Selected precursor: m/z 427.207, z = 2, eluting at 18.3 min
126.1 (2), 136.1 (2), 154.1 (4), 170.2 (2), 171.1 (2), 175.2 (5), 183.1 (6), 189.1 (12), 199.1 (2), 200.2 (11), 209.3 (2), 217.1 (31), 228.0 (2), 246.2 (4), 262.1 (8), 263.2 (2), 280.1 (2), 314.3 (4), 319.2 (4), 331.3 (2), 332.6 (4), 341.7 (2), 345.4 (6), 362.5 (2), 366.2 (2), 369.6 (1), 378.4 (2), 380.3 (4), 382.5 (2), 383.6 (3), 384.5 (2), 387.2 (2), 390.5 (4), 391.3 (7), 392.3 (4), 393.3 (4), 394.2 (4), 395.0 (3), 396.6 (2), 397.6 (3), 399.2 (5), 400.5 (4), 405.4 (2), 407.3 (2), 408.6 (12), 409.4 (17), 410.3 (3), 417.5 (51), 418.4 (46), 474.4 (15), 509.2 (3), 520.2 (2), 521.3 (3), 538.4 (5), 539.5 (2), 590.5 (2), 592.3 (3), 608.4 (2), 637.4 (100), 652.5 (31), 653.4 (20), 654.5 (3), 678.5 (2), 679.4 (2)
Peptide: SEYEVAR, almost certain
PTMs: none; Explained intensity: 37%
Fragment annotation:
y1: 175.2
y2: 246.2
y3: 345.4
y4: 474.4
y5: 637.4
b2: 217.1
b3: 380.3
b4: 509.2
b5: 608.4
b2-H2O: 199.1
a2: 189.1
imm Y: 136.1

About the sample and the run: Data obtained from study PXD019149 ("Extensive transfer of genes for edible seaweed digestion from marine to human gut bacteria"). Species: Bacteroides thetaiotaomicron. Experimental condition: strain: 3731. Digest: trypsin. Peptides were fragmented with CID and the spectra were recorded on LTQ Orbitrap Classic. Fragment m/z values are accurate only to about 0.5.